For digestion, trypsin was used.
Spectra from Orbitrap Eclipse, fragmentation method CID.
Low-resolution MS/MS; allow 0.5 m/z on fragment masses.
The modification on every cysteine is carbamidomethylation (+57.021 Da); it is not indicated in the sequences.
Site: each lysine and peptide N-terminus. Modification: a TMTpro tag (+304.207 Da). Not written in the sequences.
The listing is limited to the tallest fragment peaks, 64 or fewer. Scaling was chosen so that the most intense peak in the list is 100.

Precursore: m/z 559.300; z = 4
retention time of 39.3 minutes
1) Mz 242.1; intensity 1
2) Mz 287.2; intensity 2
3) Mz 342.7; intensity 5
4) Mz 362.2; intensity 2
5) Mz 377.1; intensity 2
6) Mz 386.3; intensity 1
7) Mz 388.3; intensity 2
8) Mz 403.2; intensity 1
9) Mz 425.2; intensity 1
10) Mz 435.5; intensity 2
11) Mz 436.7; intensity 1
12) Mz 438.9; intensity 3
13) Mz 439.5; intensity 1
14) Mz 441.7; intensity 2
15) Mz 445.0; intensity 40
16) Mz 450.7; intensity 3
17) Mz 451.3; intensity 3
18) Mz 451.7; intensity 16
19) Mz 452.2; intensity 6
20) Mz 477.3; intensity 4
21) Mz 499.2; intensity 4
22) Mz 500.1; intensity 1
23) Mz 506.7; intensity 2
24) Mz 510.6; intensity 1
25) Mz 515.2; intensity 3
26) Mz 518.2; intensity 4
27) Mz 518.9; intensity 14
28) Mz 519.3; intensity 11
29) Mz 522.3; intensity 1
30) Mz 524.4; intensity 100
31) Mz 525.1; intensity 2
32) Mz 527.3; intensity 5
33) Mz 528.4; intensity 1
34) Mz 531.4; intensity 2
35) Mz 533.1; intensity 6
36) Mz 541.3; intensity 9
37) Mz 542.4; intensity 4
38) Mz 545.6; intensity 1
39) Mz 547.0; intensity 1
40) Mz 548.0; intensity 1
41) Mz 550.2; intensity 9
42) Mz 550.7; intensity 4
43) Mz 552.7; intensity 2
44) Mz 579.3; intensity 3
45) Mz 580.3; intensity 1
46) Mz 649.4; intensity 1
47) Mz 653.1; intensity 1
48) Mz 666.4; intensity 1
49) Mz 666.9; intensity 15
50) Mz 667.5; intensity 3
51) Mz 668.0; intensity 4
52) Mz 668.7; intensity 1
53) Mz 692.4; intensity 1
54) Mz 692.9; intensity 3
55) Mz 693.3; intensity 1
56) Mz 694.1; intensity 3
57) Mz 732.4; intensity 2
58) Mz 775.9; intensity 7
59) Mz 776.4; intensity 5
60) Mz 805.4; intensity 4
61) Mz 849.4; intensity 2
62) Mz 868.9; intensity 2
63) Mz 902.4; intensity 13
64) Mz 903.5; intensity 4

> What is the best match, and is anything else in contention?
GHGQSEKPPEGPYSR
Estimated probability: 0.99

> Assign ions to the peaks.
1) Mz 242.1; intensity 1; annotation none
2) Mz 287.2; intensity 2; annotation none
3) Mz 342.7; intensity 5; annotation b4++
4) Mz 362.2; intensity 2; annotation none
5) Mz 377.1; intensity 2; annotation none
6) Mz 386.3; intensity 1; annotation none
7) Mz 388.3; intensity 2; annotation none
8) Mz 403.2; intensity 1; annotation none
9) Mz 425.2; intensity 1; annotation none
10) Mz 435.5; intensity 2; annotation none
11) Mz 436.7; intensity 1; annotation none
12) Mz 438.9; intensity 3; annotation none
13) Mz 439.5; intensity 1; annotation none
14) Mz 441.7; intensity 2; annotation none
15) Mz 445.0; intensity 40; annotation b7+++
16) Mz 450.7; intensity 3; annotation b6++
17) Mz 451.3; intensity 3; annotation none
18) Mz 451.7; intensity 16; annotation y8++
19) Mz 452.2; intensity 6; annotation none
20) Mz 477.3; intensity 4; annotation none
21) Mz 499.2; intensity 4; annotation b2
22) Mz 500.1; intensity 1; annotation b2 isotope
23) Mz 506.7; intensity 2; annotation none
24) Mz 510.6; intensity 1; annotation none
25) Mz 515.2; intensity 3; annotation none
26) Mz 518.2; intensity 4; annotation none
27) Mz 518.9; intensity 14; annotation none
28) Mz 519.3; intensity 11; annotation none
29) Mz 522.3; intensity 1; annotation none
30) Mz 524.4; intensity 100; annotation none
31) Mz 525.1; intensity 2; annotation none
32) Mz 527.3; intensity 5; annotation none
33) Mz 528.4; intensity 1; annotation none
34) Mz 531.4; intensity 2; annotation none
35) Mz 533.1; intensity 6; annotation none
36) Mz 541.3; intensity 9; annotation none
37) Mz 542.4; intensity 4; annotation none
38) Mz 545.6; intensity 1; annotation none
39) Mz 547.0; intensity 1; annotation none
40) Mz 548.0; intensity 1; annotation none
41) Mz 550.2; intensity 9; annotation none
42) Mz 550.7; intensity 4; annotation none
43) Mz 552.7; intensity 2; annotation none
44) Mz 579.3; intensity 3; annotation y5
45) Mz 580.3; intensity 1; annotation y5 isotope
46) Mz 649.4; intensity 1; annotation none
47) Mz 653.1; intensity 1; annotation none
48) Mz 666.4; intensity 1; annotation none
49) Mz 666.9; intensity 15; annotation b7++
50) Mz 667.5; intensity 3; annotation none
51) Mz 668.0; intensity 4; annotation none
52) Mz 668.7; intensity 1; annotation none
53) Mz 692.4; intensity 1; annotation none
54) Mz 692.9; intensity 3; annotation none
55) Mz 693.3; intensity 1; annotation none
56) Mz 694.1; intensity 3; annotation none
57) Mz 732.4; intensity 2; annotation none
58) Mz 775.9; intensity 7; annotation y11++
59) Mz 776.4; intensity 5; annotation none
60) Mz 805.4; intensity 4; annotation y7
61) Mz 849.4; intensity 2; annotation none
62) Mz 868.9; intensity 2; annotation none
63) Mz 902.4; intensity 13; annotation y8
64) Mz 903.5; intensity 4; annotation y8 isotope

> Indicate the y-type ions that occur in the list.
y5, y7, y8 and y11.